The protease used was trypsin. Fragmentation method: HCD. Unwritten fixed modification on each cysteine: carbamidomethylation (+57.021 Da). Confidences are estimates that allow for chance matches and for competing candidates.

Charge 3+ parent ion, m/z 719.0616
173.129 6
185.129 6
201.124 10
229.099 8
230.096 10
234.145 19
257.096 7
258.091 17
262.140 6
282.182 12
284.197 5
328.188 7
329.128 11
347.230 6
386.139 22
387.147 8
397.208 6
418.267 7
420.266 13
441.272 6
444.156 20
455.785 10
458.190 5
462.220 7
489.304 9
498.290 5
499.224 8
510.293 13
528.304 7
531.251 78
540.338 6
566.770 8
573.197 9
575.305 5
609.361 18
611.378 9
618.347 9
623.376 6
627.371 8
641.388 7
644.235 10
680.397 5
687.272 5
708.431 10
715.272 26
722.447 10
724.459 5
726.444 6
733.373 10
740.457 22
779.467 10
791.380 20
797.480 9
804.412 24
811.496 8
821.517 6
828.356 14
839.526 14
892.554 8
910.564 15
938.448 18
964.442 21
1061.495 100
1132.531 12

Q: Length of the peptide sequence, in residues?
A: The peptide has 21 residues.

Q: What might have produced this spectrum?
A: LSVLDLVVALAPCADEAAISK
Probability: 99%

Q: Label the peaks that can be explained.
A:
1061.50 y10
531.25 y10^2+
804.41 y8
740.46 b7
964.44 y9
444.16 PCAD internal
234.15 y2
258.09 PC internal
910.56 b9
839.53 b8
510.29 b5-H2O
1132.53 y11
282.18 b3-H2O
329.13 APC internal
230.10 PC-CO internal
201.12 b2
733.37 y7
722.45 b7-H2O
644.24 PCADEA internal
618.35 y6
489.30 y5
573.20 PCADE internal
566.77 y11^2+
892.55 b9-H2O
528.30 b5
328.19 VLD internal
418.27 y4
641.39 b6
173.13 a2
185.13 AL internal
821.52 b8-H2O
347.23 y3
623.38 b6-H2O
441.27 VLDL internal
284.20 VAL internal

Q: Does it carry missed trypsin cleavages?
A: No missed cleavages.

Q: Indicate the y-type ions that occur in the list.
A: y2, y3, y4, y5, y6, y7, y8, y9, y10 and y11.

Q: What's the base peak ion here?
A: m/z 1061.495 is y10: the last 10 residues (PCADEAAISK), charge 1+.